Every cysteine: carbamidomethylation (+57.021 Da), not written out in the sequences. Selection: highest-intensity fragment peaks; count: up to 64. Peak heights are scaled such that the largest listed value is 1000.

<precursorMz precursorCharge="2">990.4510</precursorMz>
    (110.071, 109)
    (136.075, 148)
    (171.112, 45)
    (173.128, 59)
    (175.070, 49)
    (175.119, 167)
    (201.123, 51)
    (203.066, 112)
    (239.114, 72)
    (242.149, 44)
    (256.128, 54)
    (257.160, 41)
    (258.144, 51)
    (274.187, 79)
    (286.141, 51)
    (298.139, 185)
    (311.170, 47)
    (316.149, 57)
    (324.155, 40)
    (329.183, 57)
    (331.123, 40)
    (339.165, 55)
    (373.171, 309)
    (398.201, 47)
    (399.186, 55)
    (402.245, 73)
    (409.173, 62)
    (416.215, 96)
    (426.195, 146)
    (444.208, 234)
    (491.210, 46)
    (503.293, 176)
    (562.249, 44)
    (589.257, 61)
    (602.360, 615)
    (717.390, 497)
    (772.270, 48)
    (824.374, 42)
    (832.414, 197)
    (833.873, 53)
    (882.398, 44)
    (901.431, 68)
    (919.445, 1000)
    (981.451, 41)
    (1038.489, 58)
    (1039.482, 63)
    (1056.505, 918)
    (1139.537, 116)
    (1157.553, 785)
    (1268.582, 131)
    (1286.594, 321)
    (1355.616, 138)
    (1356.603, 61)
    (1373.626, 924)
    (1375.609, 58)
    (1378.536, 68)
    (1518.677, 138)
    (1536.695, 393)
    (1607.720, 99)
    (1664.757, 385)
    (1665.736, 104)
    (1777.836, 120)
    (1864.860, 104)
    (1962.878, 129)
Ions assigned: 919.445 = y8, 1373.626 = y12, 1056.505 = y9, 1157.553 = y10, 602.360 = y5, 717.390 = y6, 1536.695 = y13, 1664.757 = y15, 1286.594 = y11, 373.171 = b4, 444.208 = b5, 832.414 = y7, 298.139 = b3-H2O, 503.293 = y4, 175.119 = y1, 136.075 = imm Y, 426.195 = b5-H2O, 1355.616 = y12-H2O, 1518.677 = y13-H2O, 1268.582 = y11-H2O, 1777.836 = y16, 1139.537 = y10-H2O, 203.066 = b2, 110.071 = imm H, 1864.860 = y17, 1607.720 = y14, 416.215 = a5, 274.187 = y2, 402.245 = y3, 239.114 = internal TH, 1378.536 = b13, 901.431 = y8-H2O, 1039.482 = y9-NH3, 589.257 = b6-H2O, 1356.603 = y12-NH3, 173.128 = internal SL-CO, 1038.489 = y9-H2O, 329.183 = internal VTQ, 316.149 = b3, 201.123 = internal SL, 258.144 = internal SLG, 175.070 = a2, 311.170 = internal VTQ-H2O, 171.112 = internal LG, 242.149 = internal LGA, 981.451 = precursor-H2O²⁺, 257.160 = y2-NH3
Ranking: {"DSLGAYSETHSDDVTQVR": "99%"}
Modifications: none
Chemical formula: C81H126N24O34
Share of listed intensity explained: 91%
Backbone bonds with an ion: 17 of 17
Order not fixed by the main ion series: none

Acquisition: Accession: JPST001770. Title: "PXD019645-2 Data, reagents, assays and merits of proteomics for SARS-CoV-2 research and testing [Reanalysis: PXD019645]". Peptides were generated by digestion with trypsin. Mass spectrometer: Orbitrap Fusion Lumos.